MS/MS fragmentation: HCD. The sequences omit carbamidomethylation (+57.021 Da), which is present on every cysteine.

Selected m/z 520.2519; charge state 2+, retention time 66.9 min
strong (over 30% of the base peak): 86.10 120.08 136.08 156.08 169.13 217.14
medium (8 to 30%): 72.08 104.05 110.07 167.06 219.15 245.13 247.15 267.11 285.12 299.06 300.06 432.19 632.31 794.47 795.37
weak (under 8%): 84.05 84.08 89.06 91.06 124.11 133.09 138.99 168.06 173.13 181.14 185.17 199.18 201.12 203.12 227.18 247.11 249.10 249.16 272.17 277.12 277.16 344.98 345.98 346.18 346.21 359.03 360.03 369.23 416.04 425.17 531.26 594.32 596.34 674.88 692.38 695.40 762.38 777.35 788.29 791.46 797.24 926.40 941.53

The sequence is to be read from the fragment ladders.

The precursor's neutral mass is 1038.489 Da, given m/z 520.2519 and charge 2+.

y series from the C-terminal end, starting value H2O + H+ (19.018):
y1 156.08: +137.06 = H
y2 285.12: +129.04 = E
y3 432.19: +147.07 = F
y4 531.26: +99.07 = V
y5 632.31: +101.05 = T
y6 795.37: +163.06 = Y
y7 926.40: +131.03 = M
Beyond the last y ion, up to the whole peptide (MH+): 113.10 = L/I

The matched peptide is IMYTVFEH, calculated mass 1038.484 Da. The mass differences alone cannot distinguish L from I.

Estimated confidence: 0.99
Peak annotations: 72.08 V immonium, 84.05 E-H2O immonium, 86.10 L/I immonium, 104.05 M immonium, 110.07 H immonium, 120.08 F immonium, 136.08 Y immonium, 156.08 y1, 173.13 int(TV-CO), 201.12 int(TV), 217.14 a2, 219.15 int(VF-CO), 245.13 b2, 247.15 int(VF), 267.11 y2-H2O, 277.12 int(FE), 285.12 y2, 432.19 y3, 531.26 y4, 632.31 y5, 777.35 y6-H2O, 795.37 y6, 926.40 y7